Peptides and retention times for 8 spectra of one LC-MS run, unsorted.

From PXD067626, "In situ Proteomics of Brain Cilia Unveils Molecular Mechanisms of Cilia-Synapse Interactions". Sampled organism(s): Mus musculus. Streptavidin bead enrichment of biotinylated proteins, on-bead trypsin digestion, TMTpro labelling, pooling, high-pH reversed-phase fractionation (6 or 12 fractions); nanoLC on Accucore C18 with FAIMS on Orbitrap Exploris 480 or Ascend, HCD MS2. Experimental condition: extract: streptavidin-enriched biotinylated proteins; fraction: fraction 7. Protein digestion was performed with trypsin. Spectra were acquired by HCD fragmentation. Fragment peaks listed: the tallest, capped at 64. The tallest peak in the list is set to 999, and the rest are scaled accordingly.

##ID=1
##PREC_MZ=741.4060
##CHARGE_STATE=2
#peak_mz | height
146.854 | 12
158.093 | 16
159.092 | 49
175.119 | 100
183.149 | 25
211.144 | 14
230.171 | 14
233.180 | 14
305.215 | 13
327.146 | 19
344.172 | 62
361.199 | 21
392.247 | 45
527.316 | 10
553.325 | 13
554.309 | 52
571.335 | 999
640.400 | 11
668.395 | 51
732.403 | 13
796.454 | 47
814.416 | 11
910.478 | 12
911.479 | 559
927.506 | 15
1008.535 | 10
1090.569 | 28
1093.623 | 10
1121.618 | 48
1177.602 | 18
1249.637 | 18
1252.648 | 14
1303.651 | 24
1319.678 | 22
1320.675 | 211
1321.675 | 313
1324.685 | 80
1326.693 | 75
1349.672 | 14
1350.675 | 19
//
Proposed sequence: [TMTpro]-SYLQDPIWR, firm
Ions assigned: y1-NH3 at 158.09; imm. W at 159.09; y1 at 175.12; int PI-CO at 183.15; int PI at 211.14; cleaved tag at 305.22; y2-NH3 at 344.17; y2 at 361.20; b1 at 392.25; a2 at 527.32; y4-H2O at 553.33; y4-NH3 at 554.31; y4 at 571.34; a3 at 640.40; b3 at 668.40; prec-H2O^2+ at 732.40; b4 at 796.45; y6 at 814.42; y7-NH3 at 910.48; b5 at 911.48; y7 at 927.51; b6 at 1008.54; y8 at 1090.57; a7 at 1093.62; b7 at 1121.62
Recorded at 63.1 min

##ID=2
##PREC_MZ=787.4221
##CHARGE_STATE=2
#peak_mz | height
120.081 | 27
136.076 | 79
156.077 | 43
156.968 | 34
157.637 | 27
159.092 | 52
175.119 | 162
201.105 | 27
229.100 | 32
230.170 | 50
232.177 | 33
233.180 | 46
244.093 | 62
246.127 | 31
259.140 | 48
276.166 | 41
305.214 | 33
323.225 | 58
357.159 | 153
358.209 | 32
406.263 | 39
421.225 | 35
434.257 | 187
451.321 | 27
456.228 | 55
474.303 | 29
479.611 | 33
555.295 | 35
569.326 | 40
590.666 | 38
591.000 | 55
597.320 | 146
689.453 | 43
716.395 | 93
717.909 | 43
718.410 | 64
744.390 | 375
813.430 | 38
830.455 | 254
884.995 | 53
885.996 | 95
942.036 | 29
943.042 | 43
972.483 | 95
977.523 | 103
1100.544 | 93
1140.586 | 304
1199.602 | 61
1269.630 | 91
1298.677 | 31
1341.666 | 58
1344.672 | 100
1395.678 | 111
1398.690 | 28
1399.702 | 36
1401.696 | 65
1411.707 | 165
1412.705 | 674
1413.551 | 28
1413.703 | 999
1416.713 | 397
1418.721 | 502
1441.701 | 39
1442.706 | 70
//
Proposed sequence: [TMTpro]-EYFPMQVVTR, firm
Ions assigned: imm. F at 120.08; imm. Y at 136.08; y1 at 175.12; y2-NH3 at 259.14; y2 at 276.17; cleaved tag at 305.21; int PMQ at 357.16; y3-NH3 at 358.21; a1 at 406.26; b1 at 434.26; int PMQV at 456.23; y4 at 474.30; int PMQVV at 555.30; a2 at 569.33; b2 at 597.32; a3 at 716.40; b3 at 744.39; y7-NH3 at 813.43; y7 at 830.46; b5 at 972.48; y8 at 977.52; b6 at 1100.54; y9 at 1140.59; b7 at 1199.60; b8 at 1298.68
Recorded at 66.0 min

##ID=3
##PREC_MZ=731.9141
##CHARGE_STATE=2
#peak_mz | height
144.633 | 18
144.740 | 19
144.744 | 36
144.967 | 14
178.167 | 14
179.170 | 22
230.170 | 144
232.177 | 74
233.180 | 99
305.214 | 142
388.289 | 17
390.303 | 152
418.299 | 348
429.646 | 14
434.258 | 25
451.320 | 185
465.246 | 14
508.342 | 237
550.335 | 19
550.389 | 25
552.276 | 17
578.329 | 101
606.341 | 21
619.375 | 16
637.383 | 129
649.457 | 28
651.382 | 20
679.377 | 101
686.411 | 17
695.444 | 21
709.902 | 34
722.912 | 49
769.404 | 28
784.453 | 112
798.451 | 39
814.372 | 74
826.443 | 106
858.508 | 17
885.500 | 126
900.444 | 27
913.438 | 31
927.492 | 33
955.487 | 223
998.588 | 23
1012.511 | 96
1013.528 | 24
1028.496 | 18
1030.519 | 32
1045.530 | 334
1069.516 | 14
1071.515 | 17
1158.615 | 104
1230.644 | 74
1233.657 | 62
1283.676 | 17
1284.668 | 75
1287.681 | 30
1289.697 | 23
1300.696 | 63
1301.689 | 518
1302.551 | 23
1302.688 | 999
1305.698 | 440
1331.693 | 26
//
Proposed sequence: [TMTpro]-IC[Carbamidomethyl]TFEGK[TMTpro], firm
Ions assigned: cleaved tag at 305.21; a1 at 390.30; b1 at 418.30; y1 at 451.32; y2 at 508.34; a2 at 550.34; b2 at 578.33; y3-H2O at 619.38; y3 at 637.38; a3 at 651.38; b3 at 679.38; prec-H2O^2+ at 722.91; y4 at 784.45; a4 at 798.45; b4 at 826.44; y5 at 885.50; a5 at 927.49; b5 at 955.49; b6 at 1012.51; y6-NH3 at 1028.50; y6 at 1045.53
Recorded at 45.7 min

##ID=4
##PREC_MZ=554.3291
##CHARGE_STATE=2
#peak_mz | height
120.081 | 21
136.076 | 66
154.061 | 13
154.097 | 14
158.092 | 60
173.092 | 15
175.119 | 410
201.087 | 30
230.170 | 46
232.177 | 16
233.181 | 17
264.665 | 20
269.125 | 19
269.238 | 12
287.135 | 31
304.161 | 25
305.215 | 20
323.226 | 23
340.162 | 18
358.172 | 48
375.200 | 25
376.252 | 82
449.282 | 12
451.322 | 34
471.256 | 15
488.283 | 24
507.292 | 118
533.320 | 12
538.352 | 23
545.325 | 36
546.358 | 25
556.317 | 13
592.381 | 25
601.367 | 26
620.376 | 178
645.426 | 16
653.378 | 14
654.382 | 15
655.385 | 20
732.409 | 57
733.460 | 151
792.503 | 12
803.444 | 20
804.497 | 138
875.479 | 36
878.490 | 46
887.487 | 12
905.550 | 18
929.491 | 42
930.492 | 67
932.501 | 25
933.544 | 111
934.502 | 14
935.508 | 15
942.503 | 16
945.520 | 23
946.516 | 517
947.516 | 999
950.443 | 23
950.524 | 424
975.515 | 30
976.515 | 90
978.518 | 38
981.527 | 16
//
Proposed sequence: [TMTpro]-AMILAER, firm
Ions assigned: y1-NH3 at 158.09; y1 at 175.12; y2-NH3 at 287.14; y2 at 304.16; cleaved tag at 305.22; y3-NH3 at 358.17; y3 at 375.20; b1 at 376.25; y4-NH3 at 471.26; y4 at 488.28; b2 at 507.29; prec-H2O^2+ at 545.33; a3 at 592.38; y5 at 601.37; b3 at 620.38; y6 at 732.41; b4 at 733.46; b5 at 804.50; a6 at 905.55; b6 at 933.54
Recorded at 38.5 min

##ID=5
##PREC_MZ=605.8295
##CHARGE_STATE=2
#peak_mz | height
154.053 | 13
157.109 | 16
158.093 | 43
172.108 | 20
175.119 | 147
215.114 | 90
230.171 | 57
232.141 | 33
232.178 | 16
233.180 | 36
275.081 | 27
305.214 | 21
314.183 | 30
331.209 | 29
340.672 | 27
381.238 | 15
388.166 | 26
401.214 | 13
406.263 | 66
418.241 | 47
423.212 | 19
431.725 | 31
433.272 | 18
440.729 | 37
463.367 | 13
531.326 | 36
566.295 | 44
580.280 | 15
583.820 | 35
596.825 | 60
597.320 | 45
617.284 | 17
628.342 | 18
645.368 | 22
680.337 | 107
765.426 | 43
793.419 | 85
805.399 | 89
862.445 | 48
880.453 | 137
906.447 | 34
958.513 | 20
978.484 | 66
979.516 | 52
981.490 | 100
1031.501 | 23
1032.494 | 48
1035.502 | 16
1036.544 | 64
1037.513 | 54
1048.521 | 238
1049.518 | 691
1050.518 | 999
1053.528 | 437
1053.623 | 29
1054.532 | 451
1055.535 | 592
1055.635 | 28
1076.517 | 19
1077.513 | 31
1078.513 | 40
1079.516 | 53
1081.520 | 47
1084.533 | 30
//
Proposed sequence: [TMTpro]-TC[Carbamidomethyl]NISVGR, firm
Ions assigned: y1-H2O at 157.11; y1-NH3 at 158.09; y1 at 175.12; y2-NH3 at 215.11; y2 at 232.14; cleaved tag at 305.21; y3-NH3 at 314.18; y3 at 331.21; int C[Carbamidomethyl]NI at 388.17; y4-NH3 at 401.21; b1 at 406.26; y4 at 418.24; y5 at 531.33; b2 at 566.30; prec-H2O^2+ at 596.83; prec-NH3^2+ at 597.32; y6-NH3 at 628.34; y6 at 645.37; b3 at 680.34; a4 at 765.43; b4 at 793.42; y7 at 805.40; b5-H2O at 862.45; b5 at 880.45; b6 at 979.52; b7 at 1036.54
Recorded at 18.7 min

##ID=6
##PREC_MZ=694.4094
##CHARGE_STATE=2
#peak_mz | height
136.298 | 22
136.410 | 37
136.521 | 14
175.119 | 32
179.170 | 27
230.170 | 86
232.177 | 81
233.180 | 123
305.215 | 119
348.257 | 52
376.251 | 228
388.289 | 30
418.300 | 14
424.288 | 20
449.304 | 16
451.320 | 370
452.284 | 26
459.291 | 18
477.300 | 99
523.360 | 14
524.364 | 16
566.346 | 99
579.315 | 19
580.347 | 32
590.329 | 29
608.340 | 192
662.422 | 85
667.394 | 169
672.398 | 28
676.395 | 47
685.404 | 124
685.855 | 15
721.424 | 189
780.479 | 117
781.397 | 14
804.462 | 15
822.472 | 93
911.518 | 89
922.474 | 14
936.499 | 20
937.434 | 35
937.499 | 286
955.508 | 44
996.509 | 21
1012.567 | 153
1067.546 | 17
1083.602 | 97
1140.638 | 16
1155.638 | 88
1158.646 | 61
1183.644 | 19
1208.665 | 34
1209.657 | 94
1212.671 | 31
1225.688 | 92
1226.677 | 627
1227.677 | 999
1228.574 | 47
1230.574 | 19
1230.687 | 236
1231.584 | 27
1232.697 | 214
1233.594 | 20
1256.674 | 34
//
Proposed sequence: [TMTpro]-ATMLTDK[TMTpro], firm
Ions assigned: cleaved tag at 305.22; a1 at 348.26; b1 at 376.25; a2 at 449.30; y1 at 451.32; b2-H2O at 459.29; b2 at 477.30; y2 at 566.35; a3 at 580.35; b3-H2O at 590.33; b3 at 608.34; y3 at 667.39; prec-H2O^2+ at 685.40; b4 at 721.42; y4 at 780.48; b5-H2O at 804.46; b5 at 822.47; y5 at 911.52; b6 at 937.50; y6 at 1012.57
Recorded at 39.5 min

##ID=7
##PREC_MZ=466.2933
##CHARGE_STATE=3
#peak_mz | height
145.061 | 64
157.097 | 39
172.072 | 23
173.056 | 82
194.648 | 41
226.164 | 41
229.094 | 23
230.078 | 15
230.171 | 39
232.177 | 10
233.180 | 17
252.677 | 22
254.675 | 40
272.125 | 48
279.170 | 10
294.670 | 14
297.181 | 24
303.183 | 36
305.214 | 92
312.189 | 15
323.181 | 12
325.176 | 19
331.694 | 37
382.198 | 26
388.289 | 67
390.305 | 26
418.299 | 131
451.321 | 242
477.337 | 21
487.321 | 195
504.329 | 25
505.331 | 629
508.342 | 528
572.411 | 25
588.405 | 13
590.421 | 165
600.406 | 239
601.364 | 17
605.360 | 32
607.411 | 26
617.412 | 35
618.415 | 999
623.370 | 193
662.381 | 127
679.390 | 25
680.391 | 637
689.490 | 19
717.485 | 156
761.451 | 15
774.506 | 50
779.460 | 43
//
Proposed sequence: [TMTpro]-LSIVGDGK[TMTpro], firm
Ions assigned: int GD-CO at 145.06; int VG at 157.10; int GD at 173.06; y1^2+ at 226.16; int GDG at 230.08; y2^2+ at 254.68; int VGD at 272.13; y3-H2O^2+ at 303.18; cleaved tag at 305.21; y3^2+ at 312.19; y4-H2O^2+ at 331.69; a1 at 390.31; b1 at 418.30; y1 at 451.32; a2 at 477.34; b2-H2O at 487.32; b2 at 505.33; y2 at 508.34; a3 at 590.42; b3-H2O at 600.41; y3-H2O at 605.36; b3 at 618.42; y3 at 623.37; y4-H2O at 662.38; y4 at 680.39; a4 at 689.49; b4 at 717.49; y5-H2O at 761.45; b5 at 774.51; y5 at 779.46
Recorded at 51.1 min

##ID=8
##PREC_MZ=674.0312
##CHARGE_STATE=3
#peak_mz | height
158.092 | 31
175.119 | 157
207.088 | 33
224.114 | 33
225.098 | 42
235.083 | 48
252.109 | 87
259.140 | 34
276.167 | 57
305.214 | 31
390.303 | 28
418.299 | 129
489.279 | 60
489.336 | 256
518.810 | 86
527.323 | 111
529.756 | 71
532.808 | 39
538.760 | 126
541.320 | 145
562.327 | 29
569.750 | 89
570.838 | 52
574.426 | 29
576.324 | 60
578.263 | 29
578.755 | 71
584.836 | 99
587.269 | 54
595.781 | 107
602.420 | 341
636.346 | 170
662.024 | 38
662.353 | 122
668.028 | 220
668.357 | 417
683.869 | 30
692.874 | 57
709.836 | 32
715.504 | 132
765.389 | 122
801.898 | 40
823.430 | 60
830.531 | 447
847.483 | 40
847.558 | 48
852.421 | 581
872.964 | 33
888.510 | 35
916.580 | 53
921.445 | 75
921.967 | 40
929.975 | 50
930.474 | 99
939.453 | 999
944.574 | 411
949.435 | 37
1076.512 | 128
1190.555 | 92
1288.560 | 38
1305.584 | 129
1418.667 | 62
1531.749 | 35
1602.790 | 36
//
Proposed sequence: [TMTpro]-LALLDNHSSEFNVTR, firm
Ions assigned: y1-NH3 at 158.09; y1 at 175.12; int HS-H2O at 207.09; int NH-CO at 224.11; int HS at 225.10; int NH at 252.11; y2-NH3 at 259.14; y2 at 276.17; cleaved tag at 305.21; a1 at 390.30; b1 at 418.30; y4 at 489.28; b2 at 489.34; y9-H2O^2+ at 529.76; b7-NH3^2+ at 532.81; y9^2+ at 538.76; b7^2+ at 541.32; a3 at 574.43; b8-NH3^2+ at 576.32; b8^2+ at 584.84; y10-NH3^2+ at 587.27; y10^2+ at 595.78; b3 at 602.42; y5 at 636.35; prec-H2O^3+ at 668.03; prec-NH3^3+ at 668.36; b10-H2O^2+ at 683.87; b10^2+ at 692.87; y12^2+ at 709.84; b4 at 715.50; y6 at 765.39; y14^2+ at 801.90; b12^2+ at 823.43; b5 at 830.53; y7 at 852.42; b13^2+ at 872.96; a6 at 916.58; y8-H2O at 921.45; y8 at 939.45; b6 at 944.57; y9 at 1076.51; y10 at 1190.56; y11-NH3 at 1288.56; y11 at 1305.58; y12 at 1418.67; y13 at 1531.75; y14 at 1602.79
Recorded at 67.2 min